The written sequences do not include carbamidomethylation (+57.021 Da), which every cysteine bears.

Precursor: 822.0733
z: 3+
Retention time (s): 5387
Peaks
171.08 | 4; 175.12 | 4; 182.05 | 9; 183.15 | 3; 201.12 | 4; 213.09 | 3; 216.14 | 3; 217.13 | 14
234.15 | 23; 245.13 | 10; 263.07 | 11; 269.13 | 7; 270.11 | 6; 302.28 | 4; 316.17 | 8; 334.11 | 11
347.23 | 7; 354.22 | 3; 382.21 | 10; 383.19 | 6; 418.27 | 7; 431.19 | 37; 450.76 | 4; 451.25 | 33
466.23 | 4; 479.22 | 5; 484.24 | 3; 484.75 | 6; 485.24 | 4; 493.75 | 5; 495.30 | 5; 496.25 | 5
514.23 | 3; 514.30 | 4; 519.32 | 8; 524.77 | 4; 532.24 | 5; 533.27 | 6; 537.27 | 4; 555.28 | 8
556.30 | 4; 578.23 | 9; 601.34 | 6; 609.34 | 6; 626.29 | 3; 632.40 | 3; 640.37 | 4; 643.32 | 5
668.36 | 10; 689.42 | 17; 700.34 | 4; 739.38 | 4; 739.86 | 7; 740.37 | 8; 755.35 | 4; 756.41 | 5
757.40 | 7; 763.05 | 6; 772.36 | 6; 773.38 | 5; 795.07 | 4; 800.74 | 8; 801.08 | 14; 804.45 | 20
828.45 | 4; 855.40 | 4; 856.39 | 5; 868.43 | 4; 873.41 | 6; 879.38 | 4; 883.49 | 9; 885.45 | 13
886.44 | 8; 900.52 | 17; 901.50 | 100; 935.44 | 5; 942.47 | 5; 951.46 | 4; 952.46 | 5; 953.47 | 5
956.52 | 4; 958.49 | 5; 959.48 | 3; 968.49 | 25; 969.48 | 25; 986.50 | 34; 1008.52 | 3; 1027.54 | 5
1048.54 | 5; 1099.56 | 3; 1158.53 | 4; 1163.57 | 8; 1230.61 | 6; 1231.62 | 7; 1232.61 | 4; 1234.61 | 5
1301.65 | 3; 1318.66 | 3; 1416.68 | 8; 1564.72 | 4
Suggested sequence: LPGNLNFETPFADM[Oxidation]PN[Deamidated]GLTAISK [confident]
Modifications: oxidation on M14 and deamidation on N16
Molecular formula: C110H170N26O36S
Error: -0.4 ppm
Matched intensity: 69%
Bonds covered: 17 of 22
From protein: Chlorophyll binding protein (LHC, D7FKU4)
Residues: 99-121
Observed mass: 2463.198 Da
Fragment assignments:
901.50	y9
431.19	int. PFAD
986.50	b9
451.25	y9^2
968.49	b9-H2O
969.48	b9-NH3
234.15	y2
804.45	y8
689.42	y7
217.13	int. PF-CO
885.45	b8
263.07	int. DM[Oxidation]
334.11	int. ADM[Oxidation]
245.13	int. PF
382.21	b4
883.49	y9-H2O
578.23	int. PFADM[Oxidation]
555.28	int. PN[Deamidated]GLTA
316.17	int. PFA
1416.68	b13
519.32	y5
1163.57	y11
740.37	y14^2 M+1
739.86	y14^2
347.23	y3
269.13	int. PGN
1231.62	b11 M+1
418.27	y4
1230.61	b11
609.34	b6
383.19	int. PN[Deamidated]GL
270.11	int. PN[Deamidated]G
756.41	b7
1048.54	y10
643.32	int. PGNLNF
496.25	int. PGNLN
1234.61	y12
495.30	b5
739.38	b7-NH3
868.43	b8-NH3
524.77	y10^2
1232.61	precursor^2
201.12	y4-NH3^2
1301.65	b12
484.24	int. PN[Deamidated]GLT
216.14	y2-H2O
213.09	int. PN[Deamidated]
354.22	a4
183.15	a2
632.40	y6
1099.56	y11-CH4SO

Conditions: This one is from Ectocarpus siliculosus. Recorded for this sample: strain: Ec32; material: histones from isolated nuclei; extract: acid-extracted histones, SDS-PAGE gel band, protease digest. Digest: trypsin. Spectra were acquired by HCD fragmentation; the instrument was Q Exactive HF-X.